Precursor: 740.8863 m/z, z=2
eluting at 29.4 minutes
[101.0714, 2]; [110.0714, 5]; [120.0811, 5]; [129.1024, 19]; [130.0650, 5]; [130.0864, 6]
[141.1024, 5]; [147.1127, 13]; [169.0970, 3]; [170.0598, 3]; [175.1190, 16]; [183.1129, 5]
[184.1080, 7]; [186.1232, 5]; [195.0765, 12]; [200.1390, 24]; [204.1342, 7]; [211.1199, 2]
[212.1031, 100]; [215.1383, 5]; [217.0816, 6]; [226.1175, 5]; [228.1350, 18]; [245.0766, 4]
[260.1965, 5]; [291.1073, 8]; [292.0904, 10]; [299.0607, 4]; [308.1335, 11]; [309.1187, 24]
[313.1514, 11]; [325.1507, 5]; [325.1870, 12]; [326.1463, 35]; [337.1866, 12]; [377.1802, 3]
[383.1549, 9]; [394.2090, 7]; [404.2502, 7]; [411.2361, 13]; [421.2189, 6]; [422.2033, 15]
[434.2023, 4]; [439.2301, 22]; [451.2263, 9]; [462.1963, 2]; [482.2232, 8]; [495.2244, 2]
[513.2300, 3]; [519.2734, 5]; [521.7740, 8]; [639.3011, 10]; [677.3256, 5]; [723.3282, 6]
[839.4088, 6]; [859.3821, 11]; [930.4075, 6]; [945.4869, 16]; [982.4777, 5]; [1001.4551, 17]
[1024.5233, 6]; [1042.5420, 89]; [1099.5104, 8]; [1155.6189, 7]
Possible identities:
1. NPNLPPETVD[+57.0215]SLK (0.40)
2. anything else (0.60)
Fragment ions: 129.1024: y1-H2O, 130.0864: y1-NH3, 147.1127: y1, 184.1080: a2, 195.0765: b2-NH3, 200.1390: int(NL-CO), 212.1031: b2, 228.1350: int(NL), 260.1965: y2, 308.1335: b3-H2O, 309.1187: b3-NH3, 325.1870: int(PNL), 326.1463: b3, 411.2361: a4, 421.2189: b4-H2O, 422.2033: b4-NH3, 439.2301: b4, 519.2734: y4, 521.7740: y9 2+, 945.4869: y8, 1024.5233: y9-H2O, 1042.5420: y9, 1155.6189: y10

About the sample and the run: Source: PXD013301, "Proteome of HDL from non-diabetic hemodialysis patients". The sample was sourced from Homo sapiens. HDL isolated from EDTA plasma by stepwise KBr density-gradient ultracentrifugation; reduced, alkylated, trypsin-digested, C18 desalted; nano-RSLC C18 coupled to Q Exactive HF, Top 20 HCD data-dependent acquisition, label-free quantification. Sample details: material: HDL from plasma; clinical group: hemodialysis, non-diabetic. Proteins were digested with trypsin.